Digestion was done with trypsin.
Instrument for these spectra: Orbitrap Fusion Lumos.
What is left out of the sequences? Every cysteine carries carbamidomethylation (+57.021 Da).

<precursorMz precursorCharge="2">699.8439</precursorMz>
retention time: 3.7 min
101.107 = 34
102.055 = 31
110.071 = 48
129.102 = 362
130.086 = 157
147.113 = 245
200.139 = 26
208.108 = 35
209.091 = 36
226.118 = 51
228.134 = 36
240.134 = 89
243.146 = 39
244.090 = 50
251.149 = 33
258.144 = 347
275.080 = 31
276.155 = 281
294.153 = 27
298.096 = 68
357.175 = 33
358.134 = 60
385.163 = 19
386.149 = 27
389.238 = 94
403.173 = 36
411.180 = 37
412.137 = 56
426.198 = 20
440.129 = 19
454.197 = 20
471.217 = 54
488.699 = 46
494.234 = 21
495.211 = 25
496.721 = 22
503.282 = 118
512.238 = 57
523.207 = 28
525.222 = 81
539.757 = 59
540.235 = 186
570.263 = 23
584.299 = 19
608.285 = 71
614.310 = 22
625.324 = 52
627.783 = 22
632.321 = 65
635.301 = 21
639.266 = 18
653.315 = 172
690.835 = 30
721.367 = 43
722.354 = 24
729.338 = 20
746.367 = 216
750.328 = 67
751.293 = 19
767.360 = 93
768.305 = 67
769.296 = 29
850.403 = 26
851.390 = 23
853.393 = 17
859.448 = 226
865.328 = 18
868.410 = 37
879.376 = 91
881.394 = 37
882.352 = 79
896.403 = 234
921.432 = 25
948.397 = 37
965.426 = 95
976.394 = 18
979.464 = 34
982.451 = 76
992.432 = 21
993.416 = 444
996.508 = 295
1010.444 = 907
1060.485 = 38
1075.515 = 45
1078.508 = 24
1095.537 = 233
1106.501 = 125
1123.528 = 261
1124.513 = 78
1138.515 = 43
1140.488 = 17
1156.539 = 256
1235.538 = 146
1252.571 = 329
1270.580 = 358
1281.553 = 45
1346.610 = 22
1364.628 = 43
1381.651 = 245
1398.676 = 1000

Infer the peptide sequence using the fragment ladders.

A neutral mass of 1397.673 Da follows from the precursor at m/z 699.8439 with charge 2+.

y series, reading in from the C-terminus, initial value water plus a proton (19.018):
y1 147.113: +128.095 = K
y2 276.155: +129.042 = E
y3 389.238: +113.083 = L/I
y4 503.282: +114.044 = N
y5 632.321: +129.039 = E
y6 746.367: +114.046 = N
y7 859.448: +113.081 = L/I
y8 996.508: +137.060 = H
y9 1156.539: +160.031 = C(+57.02)
y10 1270.580: +114.041 = N
The last y ion falls 128.10 short of MH+, which corresponds to K

b ions in order from the N-terminus, measured from a proton (1.007):
b2 243.146: +242.139 = a gap that fits E + L/I, or K + N (order open)
b3 403.173: +160.027 = C(+57.02)
b4 540.235: +137.062 = H
b5 653.315: +113.080 = L/I
b6 767.360: +114.045 = N
b7 896.403: +129.043 = E
b8 1010.444: +114.041 = N
b9 1123.528: +113.084 = L/I
b10 1252.571: +129.043 = E
From the last b ion up to MH+ less water: 128.10 = K

matched_peptide = KNCHLNENIEK; calculated_mass = 1397.672 Da. Caveat: nothing in these steps tells L from I.

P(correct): 0.99
Annotated peaks:
mz,ion
101.107,a1
102.055,Imm-E
110.071,Imm-H
129.102,y1-H2O
130.086,y1-NH3
147.113,y1
200.139,int. LN-CO
226.118,b2-NH3
228.134,int. LN
243.146,b2
244.090,int. NE
251.149,int. HL
258.144,y2-H2O
275.080,int. NC
276.155,y2
298.096,int. CH
357.175,int. LNE
358.134,int. NEN
385.163,b3-H2O
386.149,b3-NH3
389.238,y3
403.173,b3
411.180,int. CHL
412.137,int. NCH
471.217,int. LNEN
494.234,int. HLNE
496.721,b8-H2O(2+)
503.282,y4
512.238,a4
523.207,b4-NH3
525.222,int. NCHL
540.235,b4
570.263,y9-NH3(2+)
614.310,y5-H2O
625.324,a5
632.321,y5
635.301,b5-H2O
653.315,b5
690.835,precursor-H2O(2+)
729.338,y6-NH3
746.367,y6
750.328,b6-NH3
767.360,b6
859.448,y7
868.410,a7
879.376,b7-NH3
896.403,b7
982.451,a8
992.432,b8-H2O
993.416,b8-NH3
996.508,y8
1010.444,b8
1095.537,a9
1106.501,b9-NH3
1123.528,b9
1156.539,y9
1235.538,b10-NH3
1252.571,b10
1270.580,y10
1398.676,precursor